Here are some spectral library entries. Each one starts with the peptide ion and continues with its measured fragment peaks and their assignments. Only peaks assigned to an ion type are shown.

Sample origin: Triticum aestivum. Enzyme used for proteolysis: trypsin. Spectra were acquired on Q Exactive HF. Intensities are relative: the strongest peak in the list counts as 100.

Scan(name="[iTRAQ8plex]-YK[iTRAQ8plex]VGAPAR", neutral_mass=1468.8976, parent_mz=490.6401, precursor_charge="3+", m_z=np.array([136.075,158.092,175.119,305.210,326.181,343.208,440.279,450.788,468.274,471.267,501.820,528.832,564.352,570.335]), rel=np.array([21,19,100,21,29,18,18,17,29,41,22,15,22,31]), assignment=["Y immonium","y(1)-NH3","y(1)","whole tag","y(3)-NH3","y(3)","a(1)","b(2)++","b(1)","y(5)","y(7)++","b(4)++","b(5)++","y(6)"])
How sure: very strong, 99%

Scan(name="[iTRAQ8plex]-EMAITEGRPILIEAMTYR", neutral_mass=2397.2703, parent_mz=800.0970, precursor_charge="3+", m_z=np.array([136.075,158.092,175.119,305.209,434.253,565.293,596.816,636.330,641.308,710.393,749.415,983.020,996.515,1206.653]), rel=np.array([81,22,84,22,73,27,29,55,50,49,25,47,26,100]), assignment=["Y immonium","y(1)-NH3","y(1)","whole tag","b(1)","b(2)","b(8)++","b(3)","y(5)","y(12)++","b(4)","y(17)++","y(8)","y(10)"])
How sure: very strong, 99%